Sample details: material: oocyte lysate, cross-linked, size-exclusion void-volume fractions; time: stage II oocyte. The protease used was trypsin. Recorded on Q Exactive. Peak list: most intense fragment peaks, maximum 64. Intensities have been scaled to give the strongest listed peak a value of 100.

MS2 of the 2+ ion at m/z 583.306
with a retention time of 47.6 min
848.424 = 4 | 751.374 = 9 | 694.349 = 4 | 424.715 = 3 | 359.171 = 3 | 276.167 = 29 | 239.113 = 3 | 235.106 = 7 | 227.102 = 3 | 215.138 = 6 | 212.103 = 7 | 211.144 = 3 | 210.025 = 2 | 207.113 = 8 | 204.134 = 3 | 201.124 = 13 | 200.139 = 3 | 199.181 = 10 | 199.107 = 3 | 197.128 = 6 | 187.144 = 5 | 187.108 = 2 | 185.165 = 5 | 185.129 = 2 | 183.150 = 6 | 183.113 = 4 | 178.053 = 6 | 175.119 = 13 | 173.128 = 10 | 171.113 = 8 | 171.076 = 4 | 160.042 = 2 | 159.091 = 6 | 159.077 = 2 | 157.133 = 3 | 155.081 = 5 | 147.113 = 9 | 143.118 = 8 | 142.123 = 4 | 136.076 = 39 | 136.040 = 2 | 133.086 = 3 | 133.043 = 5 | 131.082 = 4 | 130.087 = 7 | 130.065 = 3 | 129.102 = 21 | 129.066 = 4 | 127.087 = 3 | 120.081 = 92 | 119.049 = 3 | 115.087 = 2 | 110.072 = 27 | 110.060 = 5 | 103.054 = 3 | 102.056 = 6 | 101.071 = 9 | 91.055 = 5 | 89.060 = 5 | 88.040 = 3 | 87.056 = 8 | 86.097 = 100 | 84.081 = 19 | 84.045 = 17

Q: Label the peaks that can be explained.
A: y1 +R = 175.119, y2 +T = 276.167, y6 = 694.349, y7 +G = 751.374, y8 +P = 848.424, y8^2 = 424.715, b2 +LG = 171.113, a2 = 143.118, internal-PG-CO = 127.087, internal-PG = 155.081, internal-PGG = 212.103, internal-GFPG = 359.171, imm(L/I) = 86.097, imm(D) = 88.040, imm(F) = 120.081

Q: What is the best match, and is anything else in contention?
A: LGFPGGFVDTR
Assignment confidence: near certain, 99%

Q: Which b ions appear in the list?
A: b2.

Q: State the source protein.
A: U8 snoRNA-decapping enzyme (nudt16, Q6TEC1), residues 68 to 78; it is shared, with other genes numbering 1.